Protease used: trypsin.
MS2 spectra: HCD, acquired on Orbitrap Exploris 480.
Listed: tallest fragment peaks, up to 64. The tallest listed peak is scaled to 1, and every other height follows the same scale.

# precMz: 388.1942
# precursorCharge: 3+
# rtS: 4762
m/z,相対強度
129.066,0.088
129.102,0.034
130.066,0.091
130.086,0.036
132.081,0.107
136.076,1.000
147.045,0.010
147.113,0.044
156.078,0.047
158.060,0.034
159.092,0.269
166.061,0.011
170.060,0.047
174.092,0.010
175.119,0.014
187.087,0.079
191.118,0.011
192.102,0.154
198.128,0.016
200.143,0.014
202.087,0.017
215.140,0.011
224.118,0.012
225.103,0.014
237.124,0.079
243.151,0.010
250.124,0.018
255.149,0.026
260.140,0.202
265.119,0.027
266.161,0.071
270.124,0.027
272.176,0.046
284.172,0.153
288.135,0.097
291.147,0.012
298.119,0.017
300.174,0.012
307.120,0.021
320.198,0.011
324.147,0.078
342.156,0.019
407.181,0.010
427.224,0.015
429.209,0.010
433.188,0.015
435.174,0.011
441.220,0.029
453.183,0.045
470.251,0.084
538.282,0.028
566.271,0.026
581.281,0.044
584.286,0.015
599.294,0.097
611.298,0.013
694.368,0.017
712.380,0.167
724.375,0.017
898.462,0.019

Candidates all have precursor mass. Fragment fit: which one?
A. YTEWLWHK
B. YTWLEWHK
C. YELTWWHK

B: YTWLEWHK.

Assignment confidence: 0.99
Fragment annotation:
y1-H2O 129.102
y1-NH3 130.086
imm Y 136.076
y1 147.113
imm W 159.092
a2 237.124
internal TW-CO 260.140
b2 265.119
y2-H2O 266.161
internal TW-H2O 270.124
y2 284.172
internal TW 288.135
y4-H2O++ 291.147
internal WH 324.147
b3-H2O 433.188
y6-NH3++ 441.220
y3 470.251
internal LEWH 566.271
y4-H2O 581.281
y4 599.294
y5-H2O 694.368
y5 712.380
y6 898.462